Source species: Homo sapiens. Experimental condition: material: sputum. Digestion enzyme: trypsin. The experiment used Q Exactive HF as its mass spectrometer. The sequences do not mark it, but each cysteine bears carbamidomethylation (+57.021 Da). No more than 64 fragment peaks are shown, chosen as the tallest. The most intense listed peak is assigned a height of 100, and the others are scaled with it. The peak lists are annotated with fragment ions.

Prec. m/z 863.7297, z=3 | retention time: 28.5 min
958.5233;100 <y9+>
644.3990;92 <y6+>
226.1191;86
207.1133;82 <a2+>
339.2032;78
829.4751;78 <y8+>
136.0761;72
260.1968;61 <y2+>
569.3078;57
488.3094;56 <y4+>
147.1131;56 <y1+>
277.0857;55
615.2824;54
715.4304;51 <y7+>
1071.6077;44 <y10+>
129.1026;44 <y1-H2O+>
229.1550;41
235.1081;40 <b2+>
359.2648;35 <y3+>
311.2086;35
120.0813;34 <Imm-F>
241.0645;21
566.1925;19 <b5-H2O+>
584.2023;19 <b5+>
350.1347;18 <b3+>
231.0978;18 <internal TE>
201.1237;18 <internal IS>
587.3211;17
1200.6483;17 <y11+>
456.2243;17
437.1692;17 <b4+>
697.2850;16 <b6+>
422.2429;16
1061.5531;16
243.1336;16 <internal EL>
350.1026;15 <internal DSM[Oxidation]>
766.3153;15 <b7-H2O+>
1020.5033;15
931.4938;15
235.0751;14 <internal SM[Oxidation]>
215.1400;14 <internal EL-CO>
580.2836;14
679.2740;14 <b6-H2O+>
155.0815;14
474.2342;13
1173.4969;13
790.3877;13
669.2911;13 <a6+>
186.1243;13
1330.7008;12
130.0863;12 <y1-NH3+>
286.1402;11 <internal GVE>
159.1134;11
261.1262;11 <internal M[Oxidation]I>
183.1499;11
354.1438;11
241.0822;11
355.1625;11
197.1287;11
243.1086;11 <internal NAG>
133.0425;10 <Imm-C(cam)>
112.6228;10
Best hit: SFDSM[Oxidation]ISTNCTEELENAGVEVLK (0.99)
Modified residues: oxidation on M5 | Elemental formula: C107H173N27O43S2 | Theoretical neutral mass: 2588.1622 Da | Error: +2.0 ppm | Share of listed intensity explained: 59% | Bond coverage: 15 of 22 | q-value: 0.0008 | From protein: Glutathione reductase, mitochondrial (GSR, P00390) | Species: Homo sapiens | Precursor neutral mass: 2588.167 Da